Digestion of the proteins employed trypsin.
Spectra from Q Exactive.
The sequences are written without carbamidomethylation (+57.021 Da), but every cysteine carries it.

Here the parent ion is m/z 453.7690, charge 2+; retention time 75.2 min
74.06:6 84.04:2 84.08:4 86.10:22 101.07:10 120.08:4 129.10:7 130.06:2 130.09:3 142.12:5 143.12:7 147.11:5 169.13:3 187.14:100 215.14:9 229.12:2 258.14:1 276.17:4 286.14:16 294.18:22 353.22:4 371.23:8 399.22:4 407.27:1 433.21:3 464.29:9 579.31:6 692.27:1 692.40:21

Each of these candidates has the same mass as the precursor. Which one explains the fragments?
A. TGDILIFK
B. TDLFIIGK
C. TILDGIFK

C, which is TILDGIFK. Matching b and y ions: 3 for A, 1 for B and 7 for C.

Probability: 0.99
Annotation: 147.11 [y1 +K], 294.18 [y2 +F], 407.27 [y3 +I], 464.29 [y4 +G], 579.31 [y5 +D], 692.40 [y6 +L], 215.14 [b2 +TI], 129.10 [y1-H2O], 130.09 [y1-NH3], 276.17 [y2-H2O], 74.06 [a1], 187.14 [a2], 229.12 [internal-LD], 286.14 [internal-LDG], 399.22 [internal-ILDG], 433.21 [internal-DGIF], 84.08 [imm. K-NH3], 86.10 [imm. L/I], 120.08 [imm. F]